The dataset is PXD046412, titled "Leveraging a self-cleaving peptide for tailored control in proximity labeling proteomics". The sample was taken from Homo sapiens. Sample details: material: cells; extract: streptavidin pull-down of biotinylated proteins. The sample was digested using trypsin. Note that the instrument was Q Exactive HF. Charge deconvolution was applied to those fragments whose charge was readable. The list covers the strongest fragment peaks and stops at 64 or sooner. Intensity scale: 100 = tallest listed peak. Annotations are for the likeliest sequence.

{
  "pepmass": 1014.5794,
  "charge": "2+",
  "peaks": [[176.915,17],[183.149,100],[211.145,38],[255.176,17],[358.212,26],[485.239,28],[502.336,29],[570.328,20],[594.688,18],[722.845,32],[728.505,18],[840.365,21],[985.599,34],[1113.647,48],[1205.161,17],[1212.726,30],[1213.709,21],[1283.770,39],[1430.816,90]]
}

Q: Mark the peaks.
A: 502.34: y(4); 728.51: y(6) +LL; 985.60: y(8) +QE; 1113.65: y(9) +Q; 1212.73: y(10) +V; 1283.77: y(11) +A; 1430.82: y(12) +F; 485.24: b(4); 183.15: int. LP-CO; 211.15: int. LP; 358.21: int. PIF

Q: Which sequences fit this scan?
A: [Gln->pyro-Glu]-QYLPIFAVQQELLTIIR (firm)

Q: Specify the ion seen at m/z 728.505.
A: m/z 728.505 is y(6): the last 6 residues (LLTIIR), charge 1+.

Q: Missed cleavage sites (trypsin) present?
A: There are none.